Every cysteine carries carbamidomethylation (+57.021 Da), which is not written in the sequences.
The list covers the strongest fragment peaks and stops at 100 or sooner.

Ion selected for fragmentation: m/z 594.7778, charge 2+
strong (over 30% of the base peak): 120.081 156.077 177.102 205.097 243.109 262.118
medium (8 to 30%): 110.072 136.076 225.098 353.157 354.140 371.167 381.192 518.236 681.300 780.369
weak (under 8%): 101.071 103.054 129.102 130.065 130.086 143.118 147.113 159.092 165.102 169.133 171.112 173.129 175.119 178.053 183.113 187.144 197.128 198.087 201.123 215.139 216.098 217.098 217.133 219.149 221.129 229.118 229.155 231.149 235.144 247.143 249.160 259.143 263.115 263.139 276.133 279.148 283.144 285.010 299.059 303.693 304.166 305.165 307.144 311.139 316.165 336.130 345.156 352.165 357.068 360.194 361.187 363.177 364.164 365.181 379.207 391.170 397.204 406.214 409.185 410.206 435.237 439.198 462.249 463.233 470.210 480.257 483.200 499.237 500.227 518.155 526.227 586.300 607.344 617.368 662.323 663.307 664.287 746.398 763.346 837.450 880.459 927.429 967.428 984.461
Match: GFGFVYFQSH [secure, 99%]
PTMs: none
Share of listed intensity explained: 78%
Bonds covered: 8 of 9
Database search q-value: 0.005
Neutral mass: 1187.541 Da
Specificity: one end was not made by the enzyme
Order not shown by the fragments: G1-F2
Peak identities:
156.077 → y1 +H
243.109 → y2 +S
371.167 → y3 +Q
518.236 → y4 +F
681.300 → y5 +Y
780.369 → y6 +V
927.429 → y7 +F
984.461 → y8 +G
205.097 → b2 +GF
262.118 → b3 +G
409.185 → b4 +F
225.098 → y2-H2O
353.157 → y3-H2O
354.140 → y3-NH3
500.227 → y4-H2O
763.346 → y6-NH3
967.428 → y8-NH3
177.102 → a2
381.192 → a4
198.087 → int. QS-H2O
216.098 → int. QS
219.149 → int. FV-CO
235.144 → int. VY-CO
247.143 → int. FV
263.139 → int. VY
276.133 → int. FQ
283.144 → int. YF-CO
304.166 → int. GFV
311.139 → int. YF
352.165 → int. FGF
410.206 → int. FVY
439.198 → int. YFQ
526.227 → int. YFQS
101.071 → immonium Q
110.072 → immonium H
120.081 → immonium F
136.076 → immonium Y

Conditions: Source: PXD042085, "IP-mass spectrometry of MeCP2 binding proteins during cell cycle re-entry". Sample species: Mus musculus. The study looks for ubiquitination-system proteins that bind MeCP2 as mouse fibroblasts re-enter the cell cycle. Cells were serum-starved for 36 hours, then stimulated with serum for 3 or 9 hours, and MeCP2 was immunoprecipitated, with IgG as the negative control, before mass spectrometry. Experimental condition: strain: NIH3T3; material: cells; time: 9 hours. Protein cleavage by trypsin. Mass spectrometer used: Q Exactive.